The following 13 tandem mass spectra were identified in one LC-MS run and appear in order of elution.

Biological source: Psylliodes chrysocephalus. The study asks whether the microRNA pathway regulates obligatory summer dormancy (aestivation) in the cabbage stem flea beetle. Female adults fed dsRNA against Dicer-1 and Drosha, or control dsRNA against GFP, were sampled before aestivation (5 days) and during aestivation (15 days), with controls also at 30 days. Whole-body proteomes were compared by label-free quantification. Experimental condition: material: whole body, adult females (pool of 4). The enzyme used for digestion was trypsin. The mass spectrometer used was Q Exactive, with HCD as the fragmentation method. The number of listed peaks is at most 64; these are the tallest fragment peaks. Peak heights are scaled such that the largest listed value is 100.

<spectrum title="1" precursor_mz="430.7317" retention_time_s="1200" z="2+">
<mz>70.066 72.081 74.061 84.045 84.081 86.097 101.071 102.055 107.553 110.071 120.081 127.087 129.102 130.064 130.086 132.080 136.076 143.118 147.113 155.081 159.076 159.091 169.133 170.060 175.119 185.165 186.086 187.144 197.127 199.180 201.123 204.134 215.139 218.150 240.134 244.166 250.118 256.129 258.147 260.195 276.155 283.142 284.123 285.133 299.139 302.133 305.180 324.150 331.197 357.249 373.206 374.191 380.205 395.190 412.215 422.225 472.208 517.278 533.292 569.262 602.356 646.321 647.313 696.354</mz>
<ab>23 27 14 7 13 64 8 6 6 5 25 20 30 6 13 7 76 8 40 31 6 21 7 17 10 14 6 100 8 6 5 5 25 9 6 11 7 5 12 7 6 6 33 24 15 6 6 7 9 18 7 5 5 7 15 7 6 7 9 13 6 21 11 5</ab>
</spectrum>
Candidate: TLEC[+57.0215]PIK
Certainty: 0.99
Chemical formula: C37H65N9O12S
Error: +1.7 ppm
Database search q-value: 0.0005
Organism: Psylliodes chrysocephalus
Identified fragments: 147.113 (y1), 260.195 (y2), 357.249 (y3), 517.278 (y4), 646.321 (y5), 380.205 (y6^2), 215.139 (b2), 129.102 (y1-H2O), 130.086 (y1-NH3), 197.127 (b2-H2O), 74.061 (a1), 187.144 (a2), 70.066 (immonium P), 84.045 (immonium E-H2O), 84.081 (immonium K-NH3), 86.097 (immonium L/I), 102.055 (immonium E)

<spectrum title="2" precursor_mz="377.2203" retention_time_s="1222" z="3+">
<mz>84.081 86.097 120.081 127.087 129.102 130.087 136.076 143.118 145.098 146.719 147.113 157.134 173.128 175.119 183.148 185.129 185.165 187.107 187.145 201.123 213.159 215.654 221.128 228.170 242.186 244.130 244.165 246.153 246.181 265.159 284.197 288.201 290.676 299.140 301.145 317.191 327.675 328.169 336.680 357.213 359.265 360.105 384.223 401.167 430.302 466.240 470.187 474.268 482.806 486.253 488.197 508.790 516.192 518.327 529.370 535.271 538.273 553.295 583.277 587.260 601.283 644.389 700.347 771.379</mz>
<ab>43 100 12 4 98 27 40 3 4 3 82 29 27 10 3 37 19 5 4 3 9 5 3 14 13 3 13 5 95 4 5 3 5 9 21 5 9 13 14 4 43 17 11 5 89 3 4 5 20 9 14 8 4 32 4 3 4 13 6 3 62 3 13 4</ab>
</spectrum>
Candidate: LKDEDVAIVK
Certainty: 0.99
Chemical formula: C50H88N12O17
Error: +0.0 ppm
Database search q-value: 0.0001
Organism: Psylliodes chrysocephalus
Identified fragments: 147.113 (y1), 246.181 (y2), 359.265 (y3), 430.302 (y4), 215.654 (y4^2), 529.370 (y5), 242.186 (b2), 357.213 (b3), 486.253 (b4), 601.283 (b5), 301.145 (b5^2), 700.347 (b6), 129.102 (y1-H2O), 130.087 (y1-NH3), 228.170 (y2-H2O), 583.277 (b5-H2O), 157.134 (int(AI-CO)), 185.129 (int(AI)), 185.165 (int(IV-CO)), 213.159 (int(IV)), 244.130 (int(KD)), 284.197 (int(VAI)), 360.105 (int(DED)), 488.197 (int(KDED)), 84.081 (immonium K-NH3), 86.097 (immonium L/I)

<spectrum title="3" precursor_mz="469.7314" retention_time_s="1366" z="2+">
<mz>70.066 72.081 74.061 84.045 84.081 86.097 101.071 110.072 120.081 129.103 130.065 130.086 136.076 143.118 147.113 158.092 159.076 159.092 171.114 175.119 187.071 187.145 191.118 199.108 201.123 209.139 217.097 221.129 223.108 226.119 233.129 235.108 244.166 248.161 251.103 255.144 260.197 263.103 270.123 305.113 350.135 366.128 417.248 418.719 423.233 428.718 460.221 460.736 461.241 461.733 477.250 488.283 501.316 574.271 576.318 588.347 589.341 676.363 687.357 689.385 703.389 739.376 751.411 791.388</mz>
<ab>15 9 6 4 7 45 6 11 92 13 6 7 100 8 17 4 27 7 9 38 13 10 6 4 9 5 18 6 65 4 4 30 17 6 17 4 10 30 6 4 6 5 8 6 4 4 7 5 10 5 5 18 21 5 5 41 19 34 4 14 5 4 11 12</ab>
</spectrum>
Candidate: FDSTALER
Certainty: 0.99
Chemical formula: C40H63N11O15
Error: -2.4 ppm
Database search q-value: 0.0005
Organism: Psylliodes chrysocephalus
Identified fragments: 175.119 (y1), 417.248 (y3), 488.283 (y4), 676.363 (y6), 791.388 (y7), 263.103 (b2), 350.135 (b3), 158.092 (y1-NH3), 235.108 (a2), 74.061 (immonium T), 84.045 (immonium E-H2O), 86.097 (immonium L/I), 120.081 (immonium F)

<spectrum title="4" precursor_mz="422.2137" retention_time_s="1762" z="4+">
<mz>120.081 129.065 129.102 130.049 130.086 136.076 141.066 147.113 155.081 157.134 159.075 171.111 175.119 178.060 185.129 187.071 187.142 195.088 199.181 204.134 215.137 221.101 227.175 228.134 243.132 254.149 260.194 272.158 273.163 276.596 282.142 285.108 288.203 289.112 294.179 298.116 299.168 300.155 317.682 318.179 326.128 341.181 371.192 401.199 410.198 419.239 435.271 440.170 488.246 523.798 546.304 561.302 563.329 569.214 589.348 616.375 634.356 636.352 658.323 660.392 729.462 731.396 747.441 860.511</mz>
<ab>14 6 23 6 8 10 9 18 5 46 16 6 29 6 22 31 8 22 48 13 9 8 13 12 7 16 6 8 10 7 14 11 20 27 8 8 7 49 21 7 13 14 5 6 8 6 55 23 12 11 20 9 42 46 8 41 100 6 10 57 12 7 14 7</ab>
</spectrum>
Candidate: GHMNEAGELIPDKFK
Certainty: 0.99
Chemical formula: C74H116N20O23S
Error: +0.8 ppm
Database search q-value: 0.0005
Organism: Psylliodes chrysocephalus
Identified fragments: 147.113 (y1), 294.179 (y2), 634.356 (y5), 317.682 (y5^2), 747.441 (y6), 523.798 (y9^2), 195.088 (b2), 326.128 (b3), 440.170 (b4), 569.214 (b5), 285.108 (b5^2), 129.102 (y1-H2O), 130.086 (y1-NH3), 276.596 (b5-NH3^2), 300.155 (int(GEL)), 341.181 (int(PDK)), 371.192 (int(AGEL)), 120.081 (immonium F)

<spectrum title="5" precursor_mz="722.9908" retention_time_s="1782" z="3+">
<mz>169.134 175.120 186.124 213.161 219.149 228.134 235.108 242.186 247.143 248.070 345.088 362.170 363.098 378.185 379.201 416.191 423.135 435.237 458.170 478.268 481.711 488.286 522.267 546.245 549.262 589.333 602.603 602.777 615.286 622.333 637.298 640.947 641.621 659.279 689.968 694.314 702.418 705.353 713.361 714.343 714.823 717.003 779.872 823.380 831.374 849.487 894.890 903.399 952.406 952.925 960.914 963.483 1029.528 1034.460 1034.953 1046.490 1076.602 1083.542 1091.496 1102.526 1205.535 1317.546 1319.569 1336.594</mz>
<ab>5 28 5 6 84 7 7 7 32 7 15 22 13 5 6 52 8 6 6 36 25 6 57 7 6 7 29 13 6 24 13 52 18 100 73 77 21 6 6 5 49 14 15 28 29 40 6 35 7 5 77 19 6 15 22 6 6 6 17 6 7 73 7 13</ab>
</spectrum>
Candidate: VFDC[+57.0215]SLKPEEMHGDSPYR
Certainty: 0.99
Chemical formula: C93H139N25O31S2
Error: -0.2 ppm
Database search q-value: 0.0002
Organism: Psylliodes chrysocephalus
Identified fragments: 175.120 (y1), 435.237 (y3), 522.267 (y4), 637.298 (y5), 694.314 (y6), 831.374 (y7), 416.191 (y7^2), 481.711 (y8^2), 1317.546 (y11), 659.279 (y11^2), 779.872 (y13^2), 823.380 (y14^2), 903.399 (y15^2), 602.603 (y15^3), 960.914 (y16^2), 640.947 (y16^3), 1034.460 (y17^2), 689.968 (y17^3), 247.143 (b2), 362.170 (b3), 1205.535 (b10), 1336.594 (b11), 714.823 (y12-NH3^2), 894.890 (y15-NH3^2), 952.406 (y16-NH3^2), 1319.569 (b11-NH3), 219.149 (a2), 242.186 (int(LK)), 248.070 (int(C[+57.0215]S)), 345.088 (int(DC[+57.0215]S-H2O)), 363.098 (int(DC[+57.0215]S)), 423.135 (int(FDC[+57.0215])), 1034.953 (y17^2 M+1)

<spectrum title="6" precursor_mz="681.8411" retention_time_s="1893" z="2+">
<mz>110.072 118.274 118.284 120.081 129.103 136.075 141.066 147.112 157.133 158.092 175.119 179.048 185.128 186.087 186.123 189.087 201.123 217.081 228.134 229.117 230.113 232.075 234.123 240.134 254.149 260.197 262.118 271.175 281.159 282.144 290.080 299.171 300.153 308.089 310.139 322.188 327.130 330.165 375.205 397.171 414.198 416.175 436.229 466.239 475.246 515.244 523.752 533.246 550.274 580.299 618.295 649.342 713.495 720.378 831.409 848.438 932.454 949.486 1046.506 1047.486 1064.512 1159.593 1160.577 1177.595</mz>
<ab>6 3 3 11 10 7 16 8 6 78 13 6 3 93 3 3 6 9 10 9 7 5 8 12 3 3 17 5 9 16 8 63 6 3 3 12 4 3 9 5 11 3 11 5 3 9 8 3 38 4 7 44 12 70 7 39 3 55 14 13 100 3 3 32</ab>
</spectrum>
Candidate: NALDTQAVNNFR
Certainty: 0.99
Chemical formula: C57H91N19O20
Error: -0.8 ppm
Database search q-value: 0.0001
Organism: Psylliodes chrysocephalus
Identified fragments: 175.119 (y1), 322.188 (y2), 436.229 (y3), 550.274 (y4), 649.342 (y5), 720.378 (y6), 848.438 (y7), 949.486 (y8), 475.246 (y8^2), 1064.512 (y9), 1177.595 (y10), 186.087 (b2), 299.171 (b3), 414.198 (b4), 515.244 (b5), 533.246 (y4-NH3), 831.409 (y7-NH3), 932.454 (y8-NH3), 466.239 (y8-H2O^2), 1046.506 (y9-H2O), 1047.486 (y9-NH3), 523.752 (y9-H2O^2), 1159.593 (y10-H2O), 1160.577 (y10-NH3), 580.299 (y10-H2O^2), 281.159 (b3-H2O), 282.144 (b3-NH3), 397.171 (b4-NH3), 158.092 (a2), 271.175 (a3), 157.133 (int(AL-CO)), 185.128 (int(AL)), 189.087 (int(DT-CO)), 201.123 (int(LD-CO)), 217.081 (int(DT)), 229.117 (int(LD)), 230.113 (int(TQ)), 234.123 (int(NF-CO)), 262.118 (int(NF)), 300.153 (int(ALD)), 330.165 (int(LDT)), 416.175 (int(DTQA)), 120.081 (immonium F)

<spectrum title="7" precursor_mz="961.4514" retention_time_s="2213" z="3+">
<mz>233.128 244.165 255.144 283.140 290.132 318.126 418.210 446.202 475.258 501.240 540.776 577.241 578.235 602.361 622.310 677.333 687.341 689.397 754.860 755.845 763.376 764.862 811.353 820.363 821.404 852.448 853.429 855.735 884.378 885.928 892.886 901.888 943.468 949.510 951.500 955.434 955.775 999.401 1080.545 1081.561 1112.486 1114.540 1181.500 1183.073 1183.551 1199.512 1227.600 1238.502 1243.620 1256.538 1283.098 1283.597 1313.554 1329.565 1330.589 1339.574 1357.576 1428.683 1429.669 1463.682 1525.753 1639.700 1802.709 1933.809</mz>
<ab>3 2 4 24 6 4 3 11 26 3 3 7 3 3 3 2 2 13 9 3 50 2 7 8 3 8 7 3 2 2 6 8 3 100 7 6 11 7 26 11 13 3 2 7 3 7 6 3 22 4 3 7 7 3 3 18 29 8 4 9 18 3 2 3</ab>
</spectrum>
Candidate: WMAEHTENLSGTPGQYMPYSTTRPK
Certainty: 0.90
Chemical formula: C126H188N34O40S2
Error: +5.6 ppm
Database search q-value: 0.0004
Organism: Psylliodes chrysocephalus
Identified fragments: 244.165 (y2), 602.361 (y5), 689.397 (y6), 852.448 (y7), 949.510 (y8), 475.258 (y8^2), 1080.545 (y9), 540.776 (y9^2), 1243.620 (y10), 622.310 (y10^2), 1428.683 (y12), 1525.753 (y13), 763.376 (y13^2), 885.928 (y16^2), 1114.540 (y20^2), 1183.073 (y21^2), 1283.098 (y23^2), 855.735 (y23^3), 318.126 (b2), 999.401 (b8), 1112.486 (b9), 1199.512 (b10), 1256.538 (b11), 1357.576 (b12), 1639.700 (b15), 820.363 (b15^2), 901.888 (b16^2), 1933.809 (b17), 677.333 (y11-H2O^2), 754.860 (y13-NH3^2), 1181.500 (b10-H2O), 1238.502 (b11-H2O), 1339.574 (b12-H2O), 811.353 (b15-H2O^2), 892.886 (b16-H2O^2), 290.132 (a2), 955.434 (prec-H2O^3), 955.775 (prec-NH3^3), 283.140 (int(PGQ)), 446.202 (int(PGQY)), 577.241 (int(PGQYM)), 1283.597 (y23^2 M+1)

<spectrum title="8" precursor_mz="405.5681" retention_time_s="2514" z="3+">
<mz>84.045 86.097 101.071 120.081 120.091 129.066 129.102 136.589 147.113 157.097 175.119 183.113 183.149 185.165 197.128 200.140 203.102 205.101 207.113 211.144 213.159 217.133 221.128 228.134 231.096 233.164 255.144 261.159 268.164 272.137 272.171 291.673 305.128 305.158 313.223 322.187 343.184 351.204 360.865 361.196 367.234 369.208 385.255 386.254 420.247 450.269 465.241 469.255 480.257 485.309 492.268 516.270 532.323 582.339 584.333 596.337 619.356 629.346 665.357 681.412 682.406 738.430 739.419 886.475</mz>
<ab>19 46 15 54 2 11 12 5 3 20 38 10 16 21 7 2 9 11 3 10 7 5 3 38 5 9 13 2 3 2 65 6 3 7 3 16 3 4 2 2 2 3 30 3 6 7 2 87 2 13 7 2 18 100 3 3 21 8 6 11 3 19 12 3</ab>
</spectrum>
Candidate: VPIGTQSFIPR
Certainty: 0.99
Chemical formula: C56H91N15O15
Error: +0.5 ppm
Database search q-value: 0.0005
Organism: Psylliodes chrysocephalus
Identified fragments: 175.119 (y1), 272.171 (y2), 136.589 (y2^2), 385.255 (y3), 532.323 (y4), 619.356 (y5), 197.128 (b2), 367.234 (b4), 596.337 (b6), 255.144 (y2-NH3), 450.269 (b5-H2O), 665.357 (b7-H2O), 268.164 (int(PIG)), 84.045 (immonium Q-NH3), 86.097 (immonium L/I), 101.071 (immonium Q), 120.081 (immonium F)
Probable second peptide in the scan: AGVIFFR/2 at m/z 405.24, with 129.066 (b2), 228.134 (b3), 322.187 (y2), 469.255 (y3), 582.339 (y4), 681.412 (y5), 738.430 (y6)

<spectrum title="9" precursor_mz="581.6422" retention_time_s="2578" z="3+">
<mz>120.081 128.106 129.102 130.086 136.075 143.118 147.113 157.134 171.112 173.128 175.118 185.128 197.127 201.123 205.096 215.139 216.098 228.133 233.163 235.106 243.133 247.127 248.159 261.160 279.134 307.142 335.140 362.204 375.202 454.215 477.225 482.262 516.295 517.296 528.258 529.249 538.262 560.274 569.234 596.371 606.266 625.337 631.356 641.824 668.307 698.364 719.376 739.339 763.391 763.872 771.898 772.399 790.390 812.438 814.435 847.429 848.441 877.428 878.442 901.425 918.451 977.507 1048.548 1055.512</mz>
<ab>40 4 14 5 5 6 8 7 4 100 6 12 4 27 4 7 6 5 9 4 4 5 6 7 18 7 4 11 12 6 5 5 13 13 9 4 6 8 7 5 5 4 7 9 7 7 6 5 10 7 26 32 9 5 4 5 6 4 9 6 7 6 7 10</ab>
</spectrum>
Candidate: TVFLNLHQALEDNTK
Certainty: 0.99
Chemical formula: C77H123N21O25
Error: +2.8 ppm
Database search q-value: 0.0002
Organism: Psylliodes chrysocephalus
Identified fragments: 147.113 (y1), 248.159 (y2), 362.204 (y3), 477.225 (y4), 606.266 (y5), 790.390 (y7), 918.451 (y8), 1055.512 (y9), 528.258 (y9^2), 641.824 (y11^2), 698.364 (y12^2), 771.898 (y13^2), 201.123 (b2), 129.102 (y1-H2O), 130.086 (y1-NH3), 901.425 (y8-NH3), 763.391 (y13-NH3^2), 625.337 (b11-NH3^2), 173.128 (a2), 157.134 (int(AL-CO)), 185.128 (int(AL)), 215.139 (int(LE-CO)), 216.098 (int(NT)), 228.133 (int(LN)), 233.163 (int(FL-CO)), 243.133 (int(LE)), 261.160 (int(FL)), 375.202 (int(FLN)), 120.081 (immonium F), 772.399 (y13^2 M+1)

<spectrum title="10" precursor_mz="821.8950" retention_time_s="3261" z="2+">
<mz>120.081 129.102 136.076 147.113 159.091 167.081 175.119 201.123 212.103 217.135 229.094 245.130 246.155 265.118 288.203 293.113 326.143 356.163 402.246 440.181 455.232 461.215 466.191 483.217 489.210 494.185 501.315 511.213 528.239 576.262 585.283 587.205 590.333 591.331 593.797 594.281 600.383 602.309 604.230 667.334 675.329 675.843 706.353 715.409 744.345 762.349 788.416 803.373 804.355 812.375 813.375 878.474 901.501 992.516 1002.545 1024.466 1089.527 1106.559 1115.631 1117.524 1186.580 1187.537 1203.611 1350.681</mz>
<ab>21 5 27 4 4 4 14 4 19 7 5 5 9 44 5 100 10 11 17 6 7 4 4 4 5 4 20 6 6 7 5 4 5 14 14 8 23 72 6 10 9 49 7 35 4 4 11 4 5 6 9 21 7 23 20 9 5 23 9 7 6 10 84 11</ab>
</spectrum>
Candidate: YEFPNNYDVVNIR
Certainty: 0.99
Chemical formula: C75H107N19O23
Error: -2.0 ppm
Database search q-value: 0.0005
Organism: Psylliodes chrysocephalus
Identified fragments: 175.119 (y1), 288.203 (y2), 402.246 (y3), 501.315 (y4), 600.383 (y5), 715.409 (y6), 878.474 (y7), 992.516 (y8), 1106.559 (y9), 1203.611 (y10), 602.309 (y10^2), 1350.681 (y11), 675.843 (y11^2), 293.113 (b2), 440.181 (b3), 1089.527 (y9-NH3), 1186.580 (y10-NH3), 593.797 (y10-NH3^2), 667.334 (y11-NH3^2), 265.118 (a2), 813.375 (prec-NH3^2), 212.103 (int(PN)), 217.135 (int(FP-CO)), 229.094 (int(NN)), 245.130 (int(FP)), 326.143 (int(PNN)), 489.210 (int(PNNY)), 120.081 (immonium F), 136.076 (immonium Y)

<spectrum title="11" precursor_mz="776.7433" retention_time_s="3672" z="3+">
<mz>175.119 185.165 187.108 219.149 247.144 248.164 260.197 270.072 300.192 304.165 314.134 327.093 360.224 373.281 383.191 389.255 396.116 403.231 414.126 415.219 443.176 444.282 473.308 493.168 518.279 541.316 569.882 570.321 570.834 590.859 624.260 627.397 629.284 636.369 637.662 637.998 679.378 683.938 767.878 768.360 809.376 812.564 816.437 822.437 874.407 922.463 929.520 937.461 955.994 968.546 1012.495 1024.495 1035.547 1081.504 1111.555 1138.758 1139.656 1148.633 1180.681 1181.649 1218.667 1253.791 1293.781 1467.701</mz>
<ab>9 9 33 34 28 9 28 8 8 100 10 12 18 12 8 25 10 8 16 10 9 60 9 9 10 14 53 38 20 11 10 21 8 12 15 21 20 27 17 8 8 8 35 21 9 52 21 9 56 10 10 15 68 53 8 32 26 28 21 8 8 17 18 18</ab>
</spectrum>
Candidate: SGIIHEDGLLLVGSDGEYINVK
Certainty: 0.99
Chemical formula: C103H166N26O35
Error: +3.1 ppm
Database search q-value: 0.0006
Organism: Psylliodes chrysocephalus
Identified fragments: 360.224 (y3), 473.308 (y4), 636.369 (y5), 822.437 (y7), 937.461 (y8), 1024.495 (y9), 809.376 (b8), 922.463 (b9), 1035.547 (b10), 518.279 (b10^2), 1148.633 (b11)

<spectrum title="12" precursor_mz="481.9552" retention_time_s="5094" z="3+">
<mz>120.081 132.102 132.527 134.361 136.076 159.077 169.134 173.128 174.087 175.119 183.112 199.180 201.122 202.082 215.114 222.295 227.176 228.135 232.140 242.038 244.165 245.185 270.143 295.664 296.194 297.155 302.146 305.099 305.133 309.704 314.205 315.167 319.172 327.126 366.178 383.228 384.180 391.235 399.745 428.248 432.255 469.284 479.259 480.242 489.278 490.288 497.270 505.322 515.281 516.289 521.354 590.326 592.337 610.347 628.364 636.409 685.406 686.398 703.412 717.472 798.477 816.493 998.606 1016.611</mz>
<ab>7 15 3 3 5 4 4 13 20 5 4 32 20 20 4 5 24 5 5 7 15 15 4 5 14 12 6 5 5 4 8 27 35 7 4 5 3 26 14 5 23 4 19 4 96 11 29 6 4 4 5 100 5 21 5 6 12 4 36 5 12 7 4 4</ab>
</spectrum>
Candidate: NSLISILLTGLSGR
Certainty: 0.99
Chemical formula: C63H114N18O20
Error: -1.3 ppm
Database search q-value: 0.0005
Organism: Psylliodes chrysocephalus
Identified fragments: 175.119 (y1), 232.140 (y2), 319.172 (y3), 432.255 (y4), 489.278 (y5), 590.326 (y6), 295.664 (y6^2), 703.412 (y7), 816.493 (y8), 1016.611 (y10), 202.082 (b2), 315.167 (b3), 428.248 (b4), 515.281 (b5), 628.364 (b6), 215.114 (y2-NH3), 302.146 (y3-NH3), 798.477 (y8-H2O), 399.745 (y8-H2O^2), 998.606 (y10-H2O), 297.155 (b3-H2O), 497.270 (b5-H2O), 174.087 (a2), 159.077 (int(TG)), 173.128 (int(SL-CO)), 183.112 (int(SL-H2O)), 199.180 (int(LI-CO)), 201.122 (int(SL)), 227.176 (int(LI)), 296.194 (int(SLI-H2O)), 314.205 (int(SLI))

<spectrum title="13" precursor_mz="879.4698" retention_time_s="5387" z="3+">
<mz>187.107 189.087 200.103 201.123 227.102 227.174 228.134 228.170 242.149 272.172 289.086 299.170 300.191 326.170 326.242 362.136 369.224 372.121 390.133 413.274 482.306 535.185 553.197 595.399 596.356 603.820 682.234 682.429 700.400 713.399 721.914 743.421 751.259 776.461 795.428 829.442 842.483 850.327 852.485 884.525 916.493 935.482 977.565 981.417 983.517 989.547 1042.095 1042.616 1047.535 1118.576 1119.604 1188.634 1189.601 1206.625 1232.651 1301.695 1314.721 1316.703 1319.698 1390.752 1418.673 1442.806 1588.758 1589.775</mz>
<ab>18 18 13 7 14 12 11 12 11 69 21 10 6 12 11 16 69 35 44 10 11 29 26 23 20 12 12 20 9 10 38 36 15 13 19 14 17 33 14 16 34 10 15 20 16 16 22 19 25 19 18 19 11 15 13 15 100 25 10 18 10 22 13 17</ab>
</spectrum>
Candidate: ALELVHIVEDSLAQAMSM[+15.9949]SPLLPR
Certainty: 0.90
Chemical formula: C115H194N30O36S2
Error: +6.1 ppm
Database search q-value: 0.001
Organism: Psylliodes chrysocephalus
Identified fragments: 272.172 (y2), 595.399 (y5), 682.429 (y6), 916.493 (y8), 1047.535 (y9), 1118.576 (y10), 776.461 (b7), 1119.604 (b10), 1206.625 (b11), 603.820 (b11^2), 1319.698 (b12), 1390.752 (b13), 795.428 (b15^2), 1188.634 (b11-H2O), 1301.695 (b12-H2O)